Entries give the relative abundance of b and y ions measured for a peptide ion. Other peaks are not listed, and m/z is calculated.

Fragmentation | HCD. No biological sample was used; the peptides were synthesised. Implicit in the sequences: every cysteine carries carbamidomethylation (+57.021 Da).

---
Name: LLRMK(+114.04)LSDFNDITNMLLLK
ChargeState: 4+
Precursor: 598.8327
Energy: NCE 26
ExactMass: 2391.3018
mzs: [147.113,227.175,260.197,373.281,416.752,435.273,483.250,486.365,554.628,609.837,617.405,666.858,724.372,731.448,780.914,831.438,832.496,888.459,953.979,1010.521]
intensities: [6,8,5,3,6,5,7,6,7,5,9,6,100,26,11,3,53,6,4,3]
ion: ["y1","b2","y2","y3","y7(2+)","b6(2+)","b11(3+)","y4","b13(3+)","b9(2+)","y5","b10(2+)","b11(2+)","y6","b12(2+)","b13(2+)","y7","b14(2+)","b15(2+)","b16(2+)"]

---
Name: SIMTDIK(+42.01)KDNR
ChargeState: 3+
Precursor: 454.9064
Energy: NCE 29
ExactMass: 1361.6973
mzs: [175.119,201.123,289.162,351.698,404.189,408.240,433.212,465.754,516.278,532.284,581.798,638.340,702.389,815.473,930.500,1031.548]
intensities: [4,20,32,5,9,13,4,15,39,19,100,1,21,9,13,6]
ion: ["y1","b2","y2","y5(2+)","y3","y6(2+)","b4","y7(2+)","y8(2+)","y4","y9(2+)","y10(2+)","y5","y6","y7","y8"]

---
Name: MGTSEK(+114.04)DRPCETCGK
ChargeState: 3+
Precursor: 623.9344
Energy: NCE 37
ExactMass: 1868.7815
mzs: [147.113,189.069,204.134,290.117,364.165,465.213,504.223,561.737,594.255,682.806,747.327,790.843,841.367,851.339,869.878,1007.440,1122.467,1364.604]
intensities: [25,45,51,18,51,39,13,28,16,40,35,100,36,38,87,33,11,16]
ion: ["y1","b2","y2","b3","y3","y4","y8(2+)","y9(2+)","y5","y10(2+)","y11(2+)","y12(2+)","y13(2+)","y7","y14(2+)","y8","y9","y10"]

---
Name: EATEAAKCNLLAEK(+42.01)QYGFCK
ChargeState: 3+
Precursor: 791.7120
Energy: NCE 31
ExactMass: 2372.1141
mzs: [147.113,201.087,302.135,307.143,454.212,486.734,488.214,502.214,511.233,544.756,573.251,674.297,802.355,861.377,971.979,972.461,975.420,1088.504,1101.503,1172.541,1201.588,1272.625,1285.625,1401.668]
intensities: [17,23,18,55,21,9,11,7,69,15,13,74,36,9,3,52,34,31,53,100,10,4,26,4]
ion: ["y1","b2","b3","y2","y3","y7(2+)","b9(2+)","b5","y4","b10(2+)","b6","y5","y6","b8","y16(2+)","y7","b9","b10","y8","y9","b11","b12","y10","b13"]

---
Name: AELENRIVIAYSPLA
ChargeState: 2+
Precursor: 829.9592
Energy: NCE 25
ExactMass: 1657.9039
mzs: [201.087,203.139,300.192,387.224,463.259,519.801,550.287,555.319,621.324,636.851,680.367,728.893,734.408,785.435,826.442,925.510,1038.594,1109.631,1272.695,1359.727]
intensities: [8,9,100,47,7,18,11,14,15,7,7,9,18,24,15,80,95,42,39,51]
ion: ["b2","y2","y3","y4","b8(2+)","b9(2+)","y5","b10(2+)","y6","b11(2+)","b12(2+)","b13(2+)","y7","b14(2+)","b7","b8","b9","b10","b11","b12"]

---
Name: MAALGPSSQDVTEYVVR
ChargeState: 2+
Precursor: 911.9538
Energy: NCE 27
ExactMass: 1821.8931
mzs: [175.119,203.085,274.122,373.256,387.206,444.228,536.319,690.344,718.854,766.409,775.396,810.915,865.478,980.505,1108.563,1195.595,1282.627,1379.680,1436.702,1549.786]
intensities: [6,12,64,7,9,9,9,77,61,27,44,18,15,16,16,23,12,91,100,8]
ion: ["y1","b2","b3","y3","b4","b5","y4","y12(2+)","y13(2+)","y6","y14(2+)","y15(2+)","y7","y8","y9","y10","y11","y12","y13","y14"]

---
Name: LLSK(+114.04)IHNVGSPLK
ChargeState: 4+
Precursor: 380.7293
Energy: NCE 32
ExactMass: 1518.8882
mzs: [147.113,179.128,227.175,251.155,260.197,314.207,322.191,357.250,403.748,426.240,444.282,482.782,501.303,600.372,603.851,647.367,714.414,851.473,964.557]
intensities: [96,31,37,19,41,3,3,100,3,30,23,28,56,26,9,25,47,41,18]
ion: ["y1","y3(2+)","b2","y5(2+)","y2","b3","y9(3+)","y3","b6(2+)","y8(2+)","y4","y9(2+)","y5","y6","y10(2+)","y11(2+)","y7","y8","y9"]

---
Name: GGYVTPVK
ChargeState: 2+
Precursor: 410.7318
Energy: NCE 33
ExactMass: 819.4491
mzs: [115.050,147.113,246.181,278.114,343.234,353.710,444.282,543.350,706.413]
intensities: [10,35,13,20,100,2,74,46,10]
ion: ["b2","y1","y2","b3","y3","y6(2+)","y4","y5","y6"]

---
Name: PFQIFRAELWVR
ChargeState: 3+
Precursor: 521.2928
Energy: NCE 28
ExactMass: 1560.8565
mzs: [175.119,245.128,373.187,460.267,465.269,495.264,538.804,573.351,595.346,659.375,732.909,773.430]
intensities: [3,12,6,1,1,1,10,3,25,100,77,1]
ion: ["y1","b2","b3","y3","y7(2+)","b8(2+)","y8(2+)","y4","y9(2+)","y10(2+)","y11(2+)","y6"]

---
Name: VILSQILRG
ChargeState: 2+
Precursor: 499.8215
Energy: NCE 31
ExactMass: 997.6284
mzs: [213.160,232.140,293.687,326.244,345.224,393.745,458.309,586.367,673.399,786.483,899.567]
intensities: [45,4,1,3,5,4,9,12,49,100,5]
ion: ["b2","y2","y5(2+)","b3","y3","y7(2+)","y4","y5","y6","y7","y8"]